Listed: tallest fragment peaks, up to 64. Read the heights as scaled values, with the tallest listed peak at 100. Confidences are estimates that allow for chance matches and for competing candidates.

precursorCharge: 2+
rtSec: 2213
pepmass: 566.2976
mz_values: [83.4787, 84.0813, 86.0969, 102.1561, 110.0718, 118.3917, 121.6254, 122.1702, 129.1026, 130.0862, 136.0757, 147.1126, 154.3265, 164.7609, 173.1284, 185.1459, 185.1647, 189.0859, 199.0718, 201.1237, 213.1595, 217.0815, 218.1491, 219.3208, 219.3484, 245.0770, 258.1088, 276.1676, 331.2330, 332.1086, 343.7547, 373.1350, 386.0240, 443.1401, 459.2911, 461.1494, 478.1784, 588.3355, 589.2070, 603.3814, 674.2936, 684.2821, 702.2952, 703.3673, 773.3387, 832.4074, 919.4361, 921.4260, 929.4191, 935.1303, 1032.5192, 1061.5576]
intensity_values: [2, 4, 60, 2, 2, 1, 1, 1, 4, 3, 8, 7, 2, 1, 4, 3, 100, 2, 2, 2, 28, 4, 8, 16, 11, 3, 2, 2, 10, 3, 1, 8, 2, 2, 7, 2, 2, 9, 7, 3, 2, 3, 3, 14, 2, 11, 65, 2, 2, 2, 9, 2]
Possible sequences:
1. VLSEDEQLAK (near certain)
Theoretical neutral mass: 1130.5819 Da
Share of listed intensity explained: 80%
Bond coverage: 9 of 9
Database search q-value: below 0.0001
Matched peaks: imm K-NH3 at 84.0813, imm L/I at 86.0969, y1-H2O at 129.1026, y1-NH3 at 130.0862, y1 at 147.1126, a2 at 185.1647, SE-CO internal at 189.0859, SE-H2O internal at 199.0718, y2-NH3 at 201.1237, b2 at 213.1595, SE internal at 217.0815, y2 at 218.1491, ED internal at 245.0770, EQ internal at 258.1088, y3 at 331.2330, SED internal at 332.1086, DEQ internal at 373.1350, y4 at 459.2911, SEDE internal at 461.1494, y5 at 588.3355, y6 at 703.3673, y7 at 832.4074, y8 at 919.4361, y9 at 1032.5192

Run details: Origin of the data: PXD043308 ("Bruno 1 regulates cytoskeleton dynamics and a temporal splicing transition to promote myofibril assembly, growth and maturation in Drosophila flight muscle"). The sample material stems from Drosophila melanogaster. Sample conditions: material: flight muscle. Protease used: trypsin. Measured on Q Exactive HF (HCD).